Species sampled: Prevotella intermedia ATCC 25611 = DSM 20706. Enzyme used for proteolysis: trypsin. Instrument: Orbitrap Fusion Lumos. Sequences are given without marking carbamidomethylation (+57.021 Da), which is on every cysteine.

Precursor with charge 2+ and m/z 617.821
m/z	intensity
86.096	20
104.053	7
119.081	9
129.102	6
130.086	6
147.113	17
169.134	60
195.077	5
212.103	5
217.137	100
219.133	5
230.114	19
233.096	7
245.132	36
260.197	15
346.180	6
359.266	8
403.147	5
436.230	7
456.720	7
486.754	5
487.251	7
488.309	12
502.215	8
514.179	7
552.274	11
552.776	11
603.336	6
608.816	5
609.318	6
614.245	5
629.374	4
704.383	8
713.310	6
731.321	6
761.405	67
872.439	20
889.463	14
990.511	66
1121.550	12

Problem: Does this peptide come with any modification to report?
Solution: No modifications to list.

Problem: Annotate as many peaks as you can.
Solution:
y1+ +K 147.113
y2+ +I 260.197
y3+ +V 359.266
y4+ +E 488.309
y5+ +D 603.336
y6+ +T 704.383
y7+ +G 761.405
y8+ +Q 889.463
y9+ +T 990.511
y10+ +M 1121.550
b2+ +IM 245.132
b3+ +T 346.180
y1-H2O+ 129.102
y1-NH3+ 130.086
y8-NH3+ 872.439
y8-H2O++ 436.230
y9-H2O++ 486.754
y10-H2O++ 552.274
a2+ 217.137
precursor-H2O++ 608.816
int. TQ-H2O 212.103
int. TQ 230.114
int. MT 233.096
int. GTDE 403.147
L/I immonium 86.096
M immonium 104.053
y10-H2O++ iso1 552.776
precursor-H2O++ iso1 609.318

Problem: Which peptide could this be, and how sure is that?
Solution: IMTQGTDEVIK (prob. 99%)